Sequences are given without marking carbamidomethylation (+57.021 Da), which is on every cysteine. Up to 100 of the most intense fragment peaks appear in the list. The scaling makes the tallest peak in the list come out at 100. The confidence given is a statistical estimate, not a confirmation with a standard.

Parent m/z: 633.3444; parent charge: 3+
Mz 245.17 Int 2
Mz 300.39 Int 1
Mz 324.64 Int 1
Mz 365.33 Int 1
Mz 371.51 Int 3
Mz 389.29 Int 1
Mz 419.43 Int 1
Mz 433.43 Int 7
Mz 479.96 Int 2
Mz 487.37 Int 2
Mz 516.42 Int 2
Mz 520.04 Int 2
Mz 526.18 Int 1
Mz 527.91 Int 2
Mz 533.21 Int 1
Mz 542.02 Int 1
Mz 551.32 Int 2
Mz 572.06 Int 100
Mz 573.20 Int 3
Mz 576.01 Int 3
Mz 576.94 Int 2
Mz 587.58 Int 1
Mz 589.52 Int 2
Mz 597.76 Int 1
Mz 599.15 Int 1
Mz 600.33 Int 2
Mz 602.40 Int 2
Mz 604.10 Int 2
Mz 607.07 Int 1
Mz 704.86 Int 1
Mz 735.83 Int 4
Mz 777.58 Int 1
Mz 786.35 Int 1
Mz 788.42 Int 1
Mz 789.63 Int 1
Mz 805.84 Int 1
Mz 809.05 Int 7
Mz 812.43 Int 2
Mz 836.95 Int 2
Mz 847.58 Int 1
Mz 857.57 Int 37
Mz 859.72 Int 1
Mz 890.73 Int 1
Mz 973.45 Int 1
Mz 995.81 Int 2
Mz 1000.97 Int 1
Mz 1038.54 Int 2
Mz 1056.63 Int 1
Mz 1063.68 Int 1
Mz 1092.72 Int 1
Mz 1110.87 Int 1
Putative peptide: ALPFWNDEIAPQIKAGK, near certain, 99%
Modifications: none
Calculated monoisotopic mass: 1897.0098 Da
Mass error: +0.8 ppm
Share of listed intensity explained: 68%
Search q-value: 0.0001
Precursor neutral mass: 1897.011 Da
Order taken from the database: A1-L2, W5-E8, I9-A10, P11-K17
Peaks accounted for: 572.06 = y15(3+); 857.57 = y15(2+); 809.05 = y14(2+); 735.83 = y13(2+); 371.51 = y7(2+); 487.37 = b8(2+)

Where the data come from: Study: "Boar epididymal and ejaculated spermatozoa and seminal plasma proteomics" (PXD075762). The biological material was derived from Sus scrofa domesticus. Experimental condition: strain: Pietrain; material: epididymal spermatozoa; health: mature fertile; fraction: gel band 14; extract: SDS extraction, SDS-PAGE in-gel tryptic digest. Peptides were produced with trypsin as the protease. The peptide ions were fragmented by CID; the mass spectrometer was LTQ Orbitrap Velos. Fragment masses are of low resolution, good to about 0.5 m/z.